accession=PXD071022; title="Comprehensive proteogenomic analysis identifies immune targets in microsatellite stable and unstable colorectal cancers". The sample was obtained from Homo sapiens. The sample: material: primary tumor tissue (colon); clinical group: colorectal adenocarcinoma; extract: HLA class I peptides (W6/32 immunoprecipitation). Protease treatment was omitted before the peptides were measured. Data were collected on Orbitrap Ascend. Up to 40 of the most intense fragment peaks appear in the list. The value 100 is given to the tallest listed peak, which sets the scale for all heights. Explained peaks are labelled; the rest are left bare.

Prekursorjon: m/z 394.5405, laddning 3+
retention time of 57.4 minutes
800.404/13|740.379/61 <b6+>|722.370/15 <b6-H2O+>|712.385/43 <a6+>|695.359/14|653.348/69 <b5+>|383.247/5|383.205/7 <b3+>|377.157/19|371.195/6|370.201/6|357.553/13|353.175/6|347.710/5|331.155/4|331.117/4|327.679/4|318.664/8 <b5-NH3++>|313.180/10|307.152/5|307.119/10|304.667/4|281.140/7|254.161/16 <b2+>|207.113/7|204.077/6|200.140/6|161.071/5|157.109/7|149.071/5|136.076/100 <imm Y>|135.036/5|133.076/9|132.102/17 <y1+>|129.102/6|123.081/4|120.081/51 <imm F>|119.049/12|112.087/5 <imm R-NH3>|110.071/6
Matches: {"RPENRSFYL": "99%"}
Chemical formula: C53H80N16O15
Explained intensity: 65%
Backbone bonds with an ion: 5 of 8
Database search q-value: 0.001
Organism: Homo sapiens
Order not shown by the fragments: R1-P2, N4-R5, F7-Y8